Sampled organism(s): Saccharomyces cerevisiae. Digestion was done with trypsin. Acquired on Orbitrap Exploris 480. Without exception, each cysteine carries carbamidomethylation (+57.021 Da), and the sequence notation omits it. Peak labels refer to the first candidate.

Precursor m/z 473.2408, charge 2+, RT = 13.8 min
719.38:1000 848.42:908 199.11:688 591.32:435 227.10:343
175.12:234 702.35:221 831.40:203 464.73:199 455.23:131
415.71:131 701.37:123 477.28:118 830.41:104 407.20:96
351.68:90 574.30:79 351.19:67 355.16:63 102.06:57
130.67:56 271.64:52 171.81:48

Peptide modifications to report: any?
Nope.

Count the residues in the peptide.
Residues: 8.

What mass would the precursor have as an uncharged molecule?
Applying (m/z − 1.00728) × 2 yields 944.467 Da.

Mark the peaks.
175.12 is y1 +R, 477.28 is y4 +SSK, 591.32 is y5 +N, 719.38 is y6 +Q, 848.42 is y7 +E, 227.10 is b2 +PE, 355.16 is b3 +Q, 574.30 is y5-NH3, 701.37 is y6-H2O, 702.35 is y6-NH3, 351.19 is y6-H2O++, 351.68 is y6-NH3++, 830.41 is y7-H2O, 831.40 is y7-NH3, 415.71 is y7-H2O++, 199.11 is a2, 464.73 is p-NH3++, 102.06 is immonium E

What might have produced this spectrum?
  PEQNSSKR (99%)

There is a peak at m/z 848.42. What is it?
It is y7 at m/z 848.42: the last 7 residues (EQNSSKR), charge 1+.

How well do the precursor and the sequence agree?
The computed m/z is 473.2411; the error is therefore -0.5 ppm.

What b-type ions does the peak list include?
b2 and b3.

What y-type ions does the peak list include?
y1, y4, y5, y6 and y7.